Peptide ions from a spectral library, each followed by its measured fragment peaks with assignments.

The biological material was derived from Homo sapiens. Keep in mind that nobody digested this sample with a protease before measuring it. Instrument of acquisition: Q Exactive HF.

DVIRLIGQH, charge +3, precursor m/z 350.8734
BEGIN PEAKS
- {83.665, 7}
- {83.682, 20}
- {83.690, 8}
- {84.045, 4} "Imm-Q-NH3"
- {86.097, 69} "Imm-L/I"
- {88.040, 11} "a1"
- {97.065, 4}
- {99.045, 5}
- {100.113, 6}
- {109.065, 5}
- {111.045, 4}
- {120.081, 4}
- {127.087, 9}
- {129.102, 5}
- {130.744, 4}
- {130.757, 21}
- {130.767, 8}
- {130.781, 4}
- {142.087, 15}
- {156.077, 93} "y1"
- {161.095, 3}
- {169.097, 5}
- {170.081, 4}
- {181.086, 5}
- {187.108, 100} "a2"
- {191.118, 6}
- {215.103, 8} "b2"
- {219.113, 3} "y4-NH3²⁺"
- {219.136, 74}
- {245.335, 3}
- {253.166, 5}
- {263.128, 5}
- {267.109, 3} "y2-NH3"
- {270.193, 4} "IR internal"
- {287.129, 3}
- {289.141, 3}
- {291.122, 6}
- {293.137, 3}
- {294.906, 3}
- {305.138, 7}
- {315.122, 8}
- {315.159, 3}
- {325.852, 3}
- {332.713, 3}
- {333.058, 4}
- {333.133, 13}
- {333.170, 7}
- {341.157, 14} "y3"
- {383.235, 10}
- {407.019, 3}
- {439.226, 4}
- {454.242, 4} "y4"
- {484.288, 5} "b4"
- {496.363, 3} "IRLI internal"
- {523.024, 6}
- {553.382, 4}
- {597.370, 4} "b5"
- {653.446, 12}
- {654.437, 4}
- {681.442, 28}
- {870.402, 4}
- {908.960, 4}
- {939.052, 5}
- {1048.240, 5}
END PEAKS
Match probability: 0.98

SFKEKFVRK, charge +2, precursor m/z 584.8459
BEGIN PEAKS
- {83.061, 2}
- {83.697, 2}
- {83.706, 6}
- {84.045, 3} "Imm-E-H2O"
- {84.081, 40} "Imm-K-NH3"
- {87.056, 1}
- {89.060, 5}
- {95.086, 2}
- {101.108, 1} "Imm-K"
- {102.055, 2} "Imm-E"
- {110.072, 18}
- {115.087, 2}
- {120.081, 5} "Imm-F"
- {129.103, 100} "y1-H2O"
- {130.086, 1} "y1-NH3"
- {130.777, 2}
- {130.787, 6}
- {130.799, 3}
- {133.086, 3}
- {136.076, 4}
- {147.113, 2} "y1"
- {171.186, 6}
- {175.119, 2}
- {186.124, 2}
- {193.098, 1}
- {207.113, 37} "a2"
- {208.998, 2}
- {209.010, 2}
- {213.124, 2}
- {223.156, 2}
- {235.108, 5} "b2"
- {240.134, 8} "KE-H2O internal"
- {251.150, 3}
- {258.145, 1} "KE internal"
- {276.171, 4} "FK internal"
- {303.214, 3} "y2"
- {361.199, 2}
- {363.203, 3} "b3"
- {402.283, 3} "y3"
- {403.747, 1} "y6²⁺"
- {421.256, 4}
- {433.208, 1}
- {459.284, 2} "y7-NH3²⁺"
- {468.297, 1}
- {474.235, 3} "b4-H2O"
- {492.246, 11} "b4"
- {523.148, 2}
- {531.340, 2} "y4-H2O"
- {532.323, 2} "y4-NH3"
- {541.332, 3} "y8²⁺"
- {544.458, 1}
- {549.305, 2}
- {549.351, 24} "y4"
- {576.341, 1}
- {620.340, 1} "b5"
- {677.446, 34} "y5"
- {678.392, 9}
- {788.477, 6} "y6-H2O"
- {806.488, 66} "y6"
- {808.083, 1}
- {934.582, 42} "y7"
- {1022.574, 5} "b8"
- {1040.585, 22}
- {1168.683, 63} "precursor"
END PEAKS
Match probability: 0.99

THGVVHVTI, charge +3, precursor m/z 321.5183
BEGIN PEAKS
- {67.055, 2}
- {67.306, 2}
- {69.071, 47}
- {72.082, 50} "Imm-V"
- {73.385, 2}
- {74.061, 7} "a1"
- {79.116, 2}
- {81.779, 2}
- {83.669, 6}
- {83.675, 4}
- {83.681, 12}
- {83.687, 5}
- {83.694, 5}
- {83.703, 2}
- {86.097, 100} "Imm-L/I"
- {93.158, 3}
- {100.112, 2}
- {105.034, 3}
- {109.066, 3}
- {110.383, 2}
- {111.045, 3}
- {121.102, 2}
- {123.081, 2}
- {128.254, 2}
- {129.102, 3}
- {130.726, 4}
- {130.738, 3}
- {130.744, 3}
- {130.753, 19}
- {130.766, 5}
- {130.777, 5}
- {132.102, 8} "y1"
- {141.228, 2}
- {154.058, 2}
- {166.061, 3}
- {167.093, 5} "HG-CO internal"
- {175.113, 2}
- {195.088, 8} "HG internal"
- {201.124, 5} "VT internal"
- {208.830, 3}
- {210.130, 6}
- {211.119, 3} "a2"
- {219.136, 32}
- {222.088, 7}
- {233.119, 3}
- {237.135, 6} "VH internal"
- {239.115, 22} "b2"
- {261.112, 4}
- {285.078, 3}
- {296.135, 3} "b3"
- {302.161, 3}
- {303.083, 3}
- {339.139, 4}
- {388.881, 3}
- {393.225, 7} "HGVV internal"
- {395.204, 9} "b4"
- {436.268, 4}
- {490.729, 4}
- {492.294, 6}
- {494.273, 11} "b5"
- {523.010, 8}
- {533.875, 4}
- {593.341, 6}
- {631.333, 9} "b6"
END PEAKS
Match probability: 0.98

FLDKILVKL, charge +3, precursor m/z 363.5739
BEGIN PEAKS
- {83.692, 3}
- {83.700, 6}
- {83.705, 4}
- {84.082, 14} "Imm-K-NH3"
- {85.065, 2}
- {86.097, 59} "Imm-L/I"
- {97.066, 2}
- {103.055, 3}
- {105.193, 2}
- {111.045, 3}
- {113.061, 2}
- {120.081, 100} "Imm-F"
- {123.081, 3}
- {129.103, 53}
- {130.740, 3}
- {130.755, 2}
- {130.764, 3}
- {130.770, 3}
- {130.778, 10}
- {130.790, 6}
- {130.801, 3}
- {132.102, 6} "y1"
- {135.081, 2}
- {139.076, 2}
- {147.113, 2}
- {149.024, 3}
- {183.150, 2}
- {201.124, 1} "LD-CO internal"
- {202.087, 2}
- {217.819, 1}
- {219.103, 2}
- {226.119, 4}
- {227.176, 2} "IL internal"
- {229.120, 2} "LD internal"
- {233.166, 16} "a2"
- {243.171, 2} "y2-NH3"
- {244.130, 5} "b4-NH3²⁺"
- {249.127, 2}
- {260.198, 12} "y2"
- {261.162, 3} "b2"
- {275.129, 4}
- {275.162, 2}
- {299.127, 2}
- {299.164, 2}
- {303.160, 3}
- {305.139, 3}
- {329.220, 3}
- {345.170, 7}
- {357.215, 4} "b6-NH3²⁺"
- {359.266, 5} "y3"
- {376.187, 2} "b3"
- {442.304, 3}
- {452.289, 2}
- {455.335, 6}
- {470.300, 4} "LDKI internal"
- {472.351, 6} "y4"
- {523.022, 2}
- {523.092, 2}
- {523.132, 4}
- {583.380, 3}
- {585.436, 2} "y5"
- {624.752, 2}
- {682.449, 4}
- {828.553, 4} "y7"
END PEAKS
Match probability: 0.99

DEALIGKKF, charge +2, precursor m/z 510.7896
BEGIN PEAKS
- {72.081, 25}
- {74.061, 7}
- {74.097, 5}
- {83.682, 24}
- {84.045, 10} "Imm-E-H2O"
- {84.081, 38} "Imm-K-NH3"
- {86.097, 100} "Imm-L/I"
- {87.056, 5}
- {88.040, 5} "a1"
- {102.056, 7} "Imm-E"
- {110.072, 24}
- {120.081, 31} "Imm-F"
- {129.103, 92}
- {130.728, 4}
- {130.742, 8}
- {130.755, 18}
- {130.765, 7}
- {130.779, 5}
- {132.102, 9}
- {136.076, 22}
- {147.113, 4}
- {156.077, 14}
- {157.134, 7} "AL-CO internal"
- {166.087, 13} "y1"
- {169.134, 10}
- {173.129, 8}
- {181.061, 6}
- {185.129, 6} "AL internal"
- {199.072, 8}
- {199.181, 5}
- {201.124, 5}
- {208.895, 7}
- {217.082, 49} "a2"
- {217.137, 9}
- {245.077, 83} "b2"
- {245.132, 4}
- {257.198, 7} "KK internal"
- {260.198, 6}
- {266.161, 5}
- {294.181, 21} "y2"
- {299.208, 12} "IGK internal"
- {314.220, 9} "GKK internal"
- {316.114, 90} "b3"
- {371.241, 30}
- {388.758, 6} "y7²⁺"
- {397.256, 4}
- {422.277, 6} "y3"
- {427.304, 9} "IGKK internal"
- {429.197, 20} "b4"
- {444.773, 4}
- {479.299, 39} "y4"
- {523.034, 4}
- {540.387, 4}
- {544.403, 4}
- {592.382, 45} "y5"
- {592.758, 4}
- {611.424, 6}
- {695.386, 4}
- {705.466, 15} "y6"
- {718.768, 4}
- {776.504, 31} "y7"
- {1020.574, 26} "precursor"
- {1028.697, 4}
- {1053.771, 5}
END PEAKS
Match probability: 0.99